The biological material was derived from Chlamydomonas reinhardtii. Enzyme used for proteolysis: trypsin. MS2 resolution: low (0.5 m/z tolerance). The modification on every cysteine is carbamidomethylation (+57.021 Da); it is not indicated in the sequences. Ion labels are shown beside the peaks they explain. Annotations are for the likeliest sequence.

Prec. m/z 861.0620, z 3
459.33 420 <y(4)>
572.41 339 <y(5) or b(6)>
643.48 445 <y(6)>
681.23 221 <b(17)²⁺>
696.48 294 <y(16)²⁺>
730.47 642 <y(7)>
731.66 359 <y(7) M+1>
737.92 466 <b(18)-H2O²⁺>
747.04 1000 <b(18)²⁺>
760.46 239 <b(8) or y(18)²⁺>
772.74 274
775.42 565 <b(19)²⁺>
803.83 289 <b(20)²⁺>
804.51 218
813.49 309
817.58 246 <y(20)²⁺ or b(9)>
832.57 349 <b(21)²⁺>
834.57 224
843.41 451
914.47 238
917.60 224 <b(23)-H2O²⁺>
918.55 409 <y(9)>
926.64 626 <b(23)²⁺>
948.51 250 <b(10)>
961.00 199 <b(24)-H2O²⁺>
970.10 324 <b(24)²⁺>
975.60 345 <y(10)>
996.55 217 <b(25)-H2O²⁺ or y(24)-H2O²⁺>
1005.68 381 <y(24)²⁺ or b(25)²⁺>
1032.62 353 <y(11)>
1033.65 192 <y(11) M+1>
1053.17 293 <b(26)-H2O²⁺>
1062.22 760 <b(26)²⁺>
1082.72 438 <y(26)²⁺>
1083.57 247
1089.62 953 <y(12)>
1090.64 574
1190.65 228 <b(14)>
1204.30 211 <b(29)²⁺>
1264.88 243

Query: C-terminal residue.
R, that is, arginine.

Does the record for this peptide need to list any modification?
No modification to report.

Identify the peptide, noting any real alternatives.
1. GFGRPGGMGMGGGAGGGMGGGGMSALGNLR (confident, 99%)

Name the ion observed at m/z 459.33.
The ion observed at m/z 459.33 is y(4). It represents the last 4 residues (GNLR), charge 1+.

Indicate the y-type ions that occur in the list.
y4, y6, y7, y9, y10, y11, y12, y16 and y26.

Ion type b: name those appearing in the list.
b10, b14, b17, b18, b19, b20, b21, b23, b24, b26 and b29.

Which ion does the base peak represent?
The peak at m/z 747.04 is the ion b(18)²⁺, which here means the first 18 residues (GFGRPGGMGMGGGAGGGM), charge 2+.